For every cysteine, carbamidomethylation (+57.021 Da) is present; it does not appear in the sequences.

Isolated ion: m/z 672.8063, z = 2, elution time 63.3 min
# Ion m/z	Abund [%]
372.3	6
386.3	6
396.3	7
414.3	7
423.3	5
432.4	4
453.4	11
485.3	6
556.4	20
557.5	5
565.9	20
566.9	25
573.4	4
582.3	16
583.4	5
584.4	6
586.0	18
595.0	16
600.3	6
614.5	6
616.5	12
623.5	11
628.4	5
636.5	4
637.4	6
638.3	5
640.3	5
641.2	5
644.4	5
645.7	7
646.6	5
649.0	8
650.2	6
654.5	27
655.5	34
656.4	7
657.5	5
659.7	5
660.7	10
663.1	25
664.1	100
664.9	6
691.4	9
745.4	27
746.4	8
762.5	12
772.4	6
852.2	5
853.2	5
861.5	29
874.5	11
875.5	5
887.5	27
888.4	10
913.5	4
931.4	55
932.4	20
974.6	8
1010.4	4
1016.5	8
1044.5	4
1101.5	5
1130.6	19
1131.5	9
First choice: VGSGLGEYEYDR, secure, 99%
Formula: C58H85N15O22; Monoisotopic mass: 1343.5994 Da; Intensity explained: 40%; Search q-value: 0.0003; Neutral mass: 1343.598 Da; Residues the ladder does not order: E9-R12
Labelled peaks:
386.3  a5
396.3  b5-H2O
414.3  b5
453.4  y3 or b6-H2O
582.3  y4
583.4  y4 M+1
595.0  y10++
623.5  y11++
664.1  parent-H2O++
745.4  y5
746.4  y5 M+1
874.5  y6
875.5  y6 M+1
913.5  y7-H2O
931.4  y7
932.4  y7 M+1
1044.5  y8
1101.5  y9

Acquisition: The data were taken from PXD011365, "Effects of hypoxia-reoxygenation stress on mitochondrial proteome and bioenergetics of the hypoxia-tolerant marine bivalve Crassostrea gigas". Species sampled: Magallana gigas. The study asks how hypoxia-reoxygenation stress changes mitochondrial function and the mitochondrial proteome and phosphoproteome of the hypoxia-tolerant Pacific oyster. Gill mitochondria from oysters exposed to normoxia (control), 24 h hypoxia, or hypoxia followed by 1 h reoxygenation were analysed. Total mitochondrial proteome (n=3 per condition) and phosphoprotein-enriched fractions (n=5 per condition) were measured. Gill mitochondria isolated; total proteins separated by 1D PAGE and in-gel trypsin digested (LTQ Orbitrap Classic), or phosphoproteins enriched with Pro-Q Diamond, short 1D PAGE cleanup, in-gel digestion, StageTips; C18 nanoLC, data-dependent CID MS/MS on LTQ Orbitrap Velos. Sample conditions: material: gill mitochondria; extract: phosphoprotein-enriched mitochondrial proteins. Enzyme: trypsin. The method of fragmentation was CID. Fragment m/z values are accurate only to about 0.5.